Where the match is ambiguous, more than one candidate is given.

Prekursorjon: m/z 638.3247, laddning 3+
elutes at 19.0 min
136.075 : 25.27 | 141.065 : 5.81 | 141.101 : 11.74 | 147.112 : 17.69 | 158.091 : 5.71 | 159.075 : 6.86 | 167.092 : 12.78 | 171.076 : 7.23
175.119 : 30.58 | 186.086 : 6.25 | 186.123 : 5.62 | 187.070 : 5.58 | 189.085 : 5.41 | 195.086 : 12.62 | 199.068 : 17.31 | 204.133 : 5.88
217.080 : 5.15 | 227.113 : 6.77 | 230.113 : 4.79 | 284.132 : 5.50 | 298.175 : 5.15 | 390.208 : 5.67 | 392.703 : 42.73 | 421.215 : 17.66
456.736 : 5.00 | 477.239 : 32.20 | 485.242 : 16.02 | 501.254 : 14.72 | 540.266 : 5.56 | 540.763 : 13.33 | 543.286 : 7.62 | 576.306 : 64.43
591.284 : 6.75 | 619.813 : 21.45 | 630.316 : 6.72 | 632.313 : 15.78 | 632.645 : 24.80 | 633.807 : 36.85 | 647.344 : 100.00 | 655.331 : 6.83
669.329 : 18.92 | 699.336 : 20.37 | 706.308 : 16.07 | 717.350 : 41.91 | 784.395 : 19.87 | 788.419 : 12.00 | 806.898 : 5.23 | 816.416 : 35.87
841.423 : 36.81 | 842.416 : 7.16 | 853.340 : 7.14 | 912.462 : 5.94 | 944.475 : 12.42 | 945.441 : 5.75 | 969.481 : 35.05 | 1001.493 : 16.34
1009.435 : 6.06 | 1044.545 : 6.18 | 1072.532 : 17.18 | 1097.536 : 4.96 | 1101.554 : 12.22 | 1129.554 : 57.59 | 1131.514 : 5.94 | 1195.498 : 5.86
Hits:
1) [Carbamidomethyl]-SRLESSVQGAGHAVSNTR	65%
2) SRLE[Carbamidomethyl]SSVQGAGHAVSNTR	10%
3) another sequence or form	25%
Localization is not certain.
Observed mass: 1911.952 Da
Annotated peaks (first sequence):
y1	175.119
y3	390.208
y4	477.239
y5	576.306
y6	647.344
y7	784.395
y7^2	392.703
y8	841.423
y8^2	421.215
y9	912.462
y9^2	456.736
y10	969.481
y10^2	485.242
y11	1097.536
y16^2	806.898
b4	543.286
b5	630.316
b6	717.350
b7	816.416
b8	944.475
b9	1001.493
b9^2	501.254
b10	1072.532
b11	1129.554
b12^2	633.807
b13^2	669.329
y1-NH3	158.091
y11-H2O^2	540.266
y11-NH3^2	540.763
b2-NH3	284.132
b6-H2O	699.336
a7	788.419
a11	1101.554
p-H2O^3	632.313
p-NH3^3	632.645
internal GH-CO	167.092
internal QG	186.086
internal ES-CO	189.085
internal GH	195.086
internal ES-H2O	199.068
internal ES	217.080

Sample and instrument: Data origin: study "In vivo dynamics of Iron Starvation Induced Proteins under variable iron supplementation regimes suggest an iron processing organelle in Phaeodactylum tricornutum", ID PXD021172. Species sampled: Phaeodactylum tricornutum. Sample conditions: material: cells. The protease used was trypsin. Instrument: Q Exactive Plus.